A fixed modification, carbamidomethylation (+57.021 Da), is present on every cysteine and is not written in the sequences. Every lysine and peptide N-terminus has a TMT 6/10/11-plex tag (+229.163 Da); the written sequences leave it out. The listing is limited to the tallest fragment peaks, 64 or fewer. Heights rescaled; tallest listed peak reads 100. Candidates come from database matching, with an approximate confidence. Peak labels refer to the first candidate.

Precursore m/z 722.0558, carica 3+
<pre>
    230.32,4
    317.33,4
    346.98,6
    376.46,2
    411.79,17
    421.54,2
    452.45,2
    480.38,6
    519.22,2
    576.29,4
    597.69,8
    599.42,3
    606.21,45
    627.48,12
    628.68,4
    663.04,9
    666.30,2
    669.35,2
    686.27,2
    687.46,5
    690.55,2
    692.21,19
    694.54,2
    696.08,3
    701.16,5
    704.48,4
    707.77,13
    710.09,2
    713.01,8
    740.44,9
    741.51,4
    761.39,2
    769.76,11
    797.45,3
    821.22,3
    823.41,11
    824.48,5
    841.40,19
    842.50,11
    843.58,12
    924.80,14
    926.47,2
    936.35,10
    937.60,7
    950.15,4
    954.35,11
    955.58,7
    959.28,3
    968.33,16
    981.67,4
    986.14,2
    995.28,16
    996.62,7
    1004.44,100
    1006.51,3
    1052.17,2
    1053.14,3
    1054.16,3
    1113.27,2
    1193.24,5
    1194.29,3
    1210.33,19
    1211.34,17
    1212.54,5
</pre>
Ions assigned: y3 +CKR 692.21, y4 +E 821.22, y7 +PYE 1210.33, y7^2+ 606.21, y9^2+ +TI 713.01, y10^2+ +L 769.76, y12^2+ +YF 924.80, b4 740.44, b5 +T 841.40, b6 +I 954.35, b12^2+ 995.28, b5-H2O 823.41, b6-H2O 936.35, b4 isotope 741.51, b5-H2O isotope 824.48, b5 isotope 842.50, y7 isotope 1211.34
Possible identities:
1. SYFLTIPYEECKR | firm, 99%
Modifications: only the fixed ones | Backbone bonds with an ion: 8 of 12 | Protein: Nicotinamide riboside kinase 1 (NMRK1, Q9NWW6) | Position in protein: 115-127 | Species: Homo sapiens | Precursor neutral mass: 2163.146 Da

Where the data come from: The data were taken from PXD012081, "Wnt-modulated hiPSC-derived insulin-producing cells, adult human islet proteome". The sample material stems from Homo sapiens. Enzymatic digestion was performed using trypsin. MS2 spectra: CID, acquired on Orbitrap Fusion. The fragment scans are low resolution (about ±0.5 m/z).